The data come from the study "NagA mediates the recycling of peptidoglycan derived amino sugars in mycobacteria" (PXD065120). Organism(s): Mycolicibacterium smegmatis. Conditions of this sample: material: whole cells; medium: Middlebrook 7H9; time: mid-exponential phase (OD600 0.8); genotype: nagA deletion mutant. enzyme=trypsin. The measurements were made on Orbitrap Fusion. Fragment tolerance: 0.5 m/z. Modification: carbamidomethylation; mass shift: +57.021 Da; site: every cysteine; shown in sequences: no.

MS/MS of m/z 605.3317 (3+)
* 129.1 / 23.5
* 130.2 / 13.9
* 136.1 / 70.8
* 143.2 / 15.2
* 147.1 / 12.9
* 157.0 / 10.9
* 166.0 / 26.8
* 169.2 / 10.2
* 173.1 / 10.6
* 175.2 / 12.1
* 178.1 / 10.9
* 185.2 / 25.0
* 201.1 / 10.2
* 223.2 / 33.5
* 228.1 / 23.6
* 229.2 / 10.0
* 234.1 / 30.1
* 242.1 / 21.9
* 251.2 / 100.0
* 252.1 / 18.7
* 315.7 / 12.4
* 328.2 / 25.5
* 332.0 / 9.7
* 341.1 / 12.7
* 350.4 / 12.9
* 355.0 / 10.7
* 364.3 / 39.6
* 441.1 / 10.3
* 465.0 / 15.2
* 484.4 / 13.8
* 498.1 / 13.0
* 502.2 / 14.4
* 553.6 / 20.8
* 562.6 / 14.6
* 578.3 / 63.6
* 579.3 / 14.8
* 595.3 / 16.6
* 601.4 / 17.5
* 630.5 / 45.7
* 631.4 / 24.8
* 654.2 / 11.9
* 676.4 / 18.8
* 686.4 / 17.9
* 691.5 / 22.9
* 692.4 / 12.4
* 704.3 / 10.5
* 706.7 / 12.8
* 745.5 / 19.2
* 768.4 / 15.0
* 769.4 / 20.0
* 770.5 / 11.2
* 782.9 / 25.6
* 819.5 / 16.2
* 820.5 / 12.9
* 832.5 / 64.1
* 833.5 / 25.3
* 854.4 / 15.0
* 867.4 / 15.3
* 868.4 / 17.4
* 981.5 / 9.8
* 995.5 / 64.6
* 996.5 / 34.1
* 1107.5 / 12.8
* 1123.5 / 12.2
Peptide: LHLVDLQYSDVRLDK [99%]
Mods: none
Precursor error: -0.1 ppm
Share of listed intensity explained: 52%
Backbone bonds with an ion: 10 of 14
Protein's organism: Mycolicibacterium smegmatis
Residues whose order the peaks leave open: L1-H2, V11-D14
Fragment matches:
m/z 251.2: b2
m/z 136.1: imm(Y)
m/z 995.5: y8
m/z 832.5: y7
m/z 578.3: b5
m/z 630.5: y5
m/z 364.3: b3
m/z 996.5: y8 13C
m/z 223.2: a2
m/z 833.5: y7 13C
m/z 631.4: y5 13C
m/z 691.5: b6
m/z 745.5: y6
m/z 676.4: y11^2
m/z 819.5: b7
m/z 579.3: b5 13C
m/z 562.6: y9^2
m/z 498.1: y8^2
m/z 147.1: y1
m/z 692.4: b6 13C
m/z 1123.5: y9